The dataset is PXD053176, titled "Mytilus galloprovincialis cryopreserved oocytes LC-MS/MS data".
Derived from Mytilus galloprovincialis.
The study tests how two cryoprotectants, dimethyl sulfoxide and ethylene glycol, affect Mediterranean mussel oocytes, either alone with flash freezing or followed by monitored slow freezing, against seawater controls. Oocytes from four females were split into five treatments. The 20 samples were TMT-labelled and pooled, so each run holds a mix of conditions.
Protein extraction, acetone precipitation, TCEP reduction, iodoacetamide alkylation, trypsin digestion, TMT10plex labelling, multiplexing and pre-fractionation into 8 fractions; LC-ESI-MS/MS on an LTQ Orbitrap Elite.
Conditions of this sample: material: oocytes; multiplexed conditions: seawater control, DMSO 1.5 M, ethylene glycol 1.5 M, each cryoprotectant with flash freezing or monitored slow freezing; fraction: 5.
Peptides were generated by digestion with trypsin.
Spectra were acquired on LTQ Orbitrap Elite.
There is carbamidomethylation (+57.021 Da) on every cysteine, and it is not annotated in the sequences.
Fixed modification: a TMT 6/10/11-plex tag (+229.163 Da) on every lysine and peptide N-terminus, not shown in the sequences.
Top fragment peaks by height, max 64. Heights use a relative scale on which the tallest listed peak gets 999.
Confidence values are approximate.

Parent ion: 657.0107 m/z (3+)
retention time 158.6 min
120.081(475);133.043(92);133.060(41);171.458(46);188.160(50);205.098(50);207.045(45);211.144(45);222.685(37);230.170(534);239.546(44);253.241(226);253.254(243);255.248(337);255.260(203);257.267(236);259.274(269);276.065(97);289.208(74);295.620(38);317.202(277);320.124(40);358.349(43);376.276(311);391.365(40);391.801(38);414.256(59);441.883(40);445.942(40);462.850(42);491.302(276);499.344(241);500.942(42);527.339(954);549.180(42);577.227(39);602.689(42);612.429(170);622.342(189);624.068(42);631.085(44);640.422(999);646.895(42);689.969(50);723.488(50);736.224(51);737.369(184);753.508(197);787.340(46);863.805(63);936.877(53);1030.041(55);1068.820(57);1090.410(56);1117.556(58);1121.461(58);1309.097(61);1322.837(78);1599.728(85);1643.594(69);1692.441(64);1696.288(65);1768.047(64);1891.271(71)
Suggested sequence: SPLIIFGDCDMDK 0.99
Monoisotopic mass: 1968.0102 Da
Precursor error: +0.0 ppm
Protein match: Formyltetrahydrofolate dehydrogenase (MGAL_10B056809, A0A8B6EE15)
Species: Mytilus galloprovincialis
Observed mass: 1968.010 Da
Residues whose order the peaks leave open: F6-C9
Assigned peaks:
376.276,y1+
491.302,y2+
622.342,y3+
737.369,y4+
317.202,b1+
414.256,b2+
527.339,b3+
640.422,b4+
753.508,b5+
289.208,a1+
499.344,a3+
612.429,a4+
205.098,int FG
211.144,int PL
276.065,int DC
320.124,int FGD
120.081,immonium F
133.043,immonium C(cam)
230.170,tag ion